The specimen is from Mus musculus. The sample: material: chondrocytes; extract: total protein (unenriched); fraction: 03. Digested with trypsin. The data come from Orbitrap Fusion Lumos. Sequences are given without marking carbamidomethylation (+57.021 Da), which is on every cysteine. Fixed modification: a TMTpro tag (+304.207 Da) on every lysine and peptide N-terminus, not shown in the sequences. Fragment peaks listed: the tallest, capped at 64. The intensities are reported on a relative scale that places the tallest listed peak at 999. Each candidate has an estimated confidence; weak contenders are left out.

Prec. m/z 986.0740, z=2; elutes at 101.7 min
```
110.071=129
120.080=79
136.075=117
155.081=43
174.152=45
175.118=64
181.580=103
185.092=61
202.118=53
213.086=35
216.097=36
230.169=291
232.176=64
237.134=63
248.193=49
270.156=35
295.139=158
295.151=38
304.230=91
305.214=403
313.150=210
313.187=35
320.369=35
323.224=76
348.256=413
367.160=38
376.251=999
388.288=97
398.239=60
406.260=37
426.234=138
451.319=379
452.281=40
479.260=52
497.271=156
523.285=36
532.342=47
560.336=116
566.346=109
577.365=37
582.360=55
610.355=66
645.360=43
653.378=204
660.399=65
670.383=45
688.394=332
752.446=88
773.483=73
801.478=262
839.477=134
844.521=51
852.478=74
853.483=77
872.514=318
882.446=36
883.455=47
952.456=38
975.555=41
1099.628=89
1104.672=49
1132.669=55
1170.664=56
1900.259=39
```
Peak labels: 376.25 [b1], 348.26 [a1], 305.21 [intact tag], 451.32 [y1], 688.39 [b4], 872.51 [b6], 801.48 [b5], 313.15 [int(PSQ)], 653.38 [y3], 295.14 [int(PSQ-18)], 497.27 [int(PSQLA)], 426.23 [int(PSQL)], 839.48 [y5], 560.34 [b3], 566.35 [y2], 1099.63 [y7], 752.45 [y4], 120.08 [imm. F], 773.48 [a5], 610.36 [int(PSQLAL)], 660.40 [a4], 185.09 [int(PS)], 1170.66 [y8], 1132.67 [b8], 844.52 [a6], 1104.67 [a8], 532.34 [a3], 670.38 [b4-18], 216.10 [int(SQ)], 313.19 [int(QLA)]
Candidates, best first:
1. APSQLALFSVSDK (99%)
Formula: C77[13C]14H149N17[15N]4O26; Calculated mass: 1970.1334 Da; Precursor mass error: +0.0 ppm; Backbone bonds with an ion: 10 of 12; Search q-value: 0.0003; Source protein: Bifunctional purine biosynthesis protein ATIC (Atic, Q9CWJ9); Position in protein: 2-14; Organism: Mus musculus; Residues whose order the peaks leave open: P2-S3, L7-F8